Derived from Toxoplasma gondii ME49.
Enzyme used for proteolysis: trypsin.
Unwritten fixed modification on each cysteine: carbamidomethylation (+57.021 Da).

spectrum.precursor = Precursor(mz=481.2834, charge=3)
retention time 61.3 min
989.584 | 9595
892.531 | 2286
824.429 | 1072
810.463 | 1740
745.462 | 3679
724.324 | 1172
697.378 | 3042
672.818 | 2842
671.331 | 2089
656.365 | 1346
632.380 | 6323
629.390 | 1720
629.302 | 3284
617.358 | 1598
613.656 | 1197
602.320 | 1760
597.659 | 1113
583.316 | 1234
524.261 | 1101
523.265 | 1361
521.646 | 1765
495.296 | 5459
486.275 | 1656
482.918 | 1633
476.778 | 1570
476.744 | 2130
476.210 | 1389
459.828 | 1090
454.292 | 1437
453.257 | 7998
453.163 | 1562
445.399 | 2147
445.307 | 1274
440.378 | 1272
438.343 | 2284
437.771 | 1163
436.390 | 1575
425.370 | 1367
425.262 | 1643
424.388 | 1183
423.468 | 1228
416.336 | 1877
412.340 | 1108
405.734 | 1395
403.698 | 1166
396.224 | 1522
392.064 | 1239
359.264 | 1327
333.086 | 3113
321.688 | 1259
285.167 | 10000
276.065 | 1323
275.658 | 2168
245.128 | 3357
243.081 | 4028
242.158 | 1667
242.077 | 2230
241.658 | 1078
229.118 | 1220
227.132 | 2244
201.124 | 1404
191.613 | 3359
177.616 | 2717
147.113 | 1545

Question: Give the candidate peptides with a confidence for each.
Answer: RQPAPFLCLVLK
Probability: 0.99

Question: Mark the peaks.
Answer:
| m/z | ion |
|---|---|
| 147.113 | y1 |
| 359.264 | y3 |
| 632.380 | y5 |
| 745.462 | y6 |
| 892.531 | y7 |
| 989.584 | y8 |
| 495.296 | y8++ |
| 285.167 | b2 |
| 191.613 | b3++ |
| 453.257 | b4 |
| 227.132 | b4++ |
| 275.658 | b5++ |
| 697.378 | b6 |
| 810.463 | b7 |
| 405.734 | b7++ |
| 476.744 | b8-H2O++ |
| 583.316 | b10-NH3++ |
| 425.262 | a4 |
| 245.128 | int. PF |
| 486.275 | int. LCLV |

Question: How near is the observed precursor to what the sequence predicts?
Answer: Against the calculated m/z of 481.2831, the error is +0.6 ppm.

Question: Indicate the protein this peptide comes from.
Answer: Pre-mRNA-splicing factor 38 (TGME49_266030, S8GGV4), residues 65 to 76.

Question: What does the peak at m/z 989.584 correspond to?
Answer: The peak at m/z 989.584 belongs to y8, i.e. the last 8 residues (PFLCLVLK), charge 1+.

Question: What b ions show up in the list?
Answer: b2, b3, b4, b5, b6 and b7.